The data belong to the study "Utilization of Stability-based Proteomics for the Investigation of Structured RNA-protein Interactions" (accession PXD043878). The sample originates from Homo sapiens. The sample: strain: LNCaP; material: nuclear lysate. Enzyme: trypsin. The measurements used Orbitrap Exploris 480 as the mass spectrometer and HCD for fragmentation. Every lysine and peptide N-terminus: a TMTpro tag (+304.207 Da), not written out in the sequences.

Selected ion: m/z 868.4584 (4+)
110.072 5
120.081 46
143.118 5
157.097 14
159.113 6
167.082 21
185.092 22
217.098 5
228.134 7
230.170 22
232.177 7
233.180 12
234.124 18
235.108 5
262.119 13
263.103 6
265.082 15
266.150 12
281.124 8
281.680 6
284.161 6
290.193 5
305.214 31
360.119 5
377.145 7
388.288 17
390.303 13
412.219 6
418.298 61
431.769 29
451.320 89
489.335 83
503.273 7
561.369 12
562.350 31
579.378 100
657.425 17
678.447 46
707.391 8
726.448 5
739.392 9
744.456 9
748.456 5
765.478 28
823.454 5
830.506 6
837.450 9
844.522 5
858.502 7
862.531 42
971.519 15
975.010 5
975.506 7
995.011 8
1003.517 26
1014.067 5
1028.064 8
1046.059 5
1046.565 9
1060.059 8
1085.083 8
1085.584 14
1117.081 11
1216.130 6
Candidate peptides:
* LAPASNM(+15.99)TSQRPVSSTGINFDNPSVQK: 0.99
Modifications: oxidation on M7; Molecular formula: C136[13C]14H246N38[15N]4O49S; Error: -2.2 ppm; Explained intensity: 82%; Bonds covered: 16 of 26; Organism: Homo sapiens; Measured neutral mass: 3469.804 Da; Order not shown by the fragments: P3-A4, M7-R11, P12-V13, S14-T16, F20-N22
Identified fragments:
110.072 5 unassigned
120.081 46 imm F
143.118 5 unassigned
157.097 14 internal PS-CO
159.113 6 unassigned
167.082 21 internal PS-H2O
185.092 22 internal PS
217.098 5 unassigned
228.134 7 internal IN
230.170 22 unassigned
232.177 7 unassigned
233.180 12 unassigned
234.124 18 internal NF-CO
235.108 5 internal FD-CO
262.119 13 internal NF
263.103 6 internal FD
265.082 15 unassigned
266.150 12 internal PVS-H2O
281.124 8 unassigned
281.680 6 y2-NH3^2
284.161 6 internal PVS
290.193 5 y2^2
305.214 31 intact tag
360.119 5 unassigned
377.145 7 internal NFD
388.288 17 unassigned
390.303 13 a1
412.219 6 internal PSVQ
418.298 61 b1
431.769 29 y5^2
451.320 89 y1
489.335 83 b2
503.273 7 unassigned
561.369 12 y2-H2O
562.350 31 y2-NH3
579.378 100 y2
657.425 17 b4
678.447 46 y3
707.391 8 unassigned
726.448 5 b5-H2O
739.392 9 b11^2
744.456 9 b5
748.456 5 y4-NH3
765.478 28 y4
823.454 5 unassigned
830.506 6 a6
837.450 9 b13^2
844.522 5 y5-H2O
858.502 7 b6
862.531 42 y5
971.519 15 unassigned
975.010 5 b16^2
975.506 7 b16^2 isotope
995.011 8 b17-NH3^2
1003.517 26 b17^2
1014.067 5 unassigned
1028.064 8 unassigned
1046.059 5 unassigned
1046.565 9 unassigned
1060.059 8 b18^2
1085.083 8 unassigned
1085.584 14 unassigned
1117.081 11 b19^2
1216.130 6 unassigned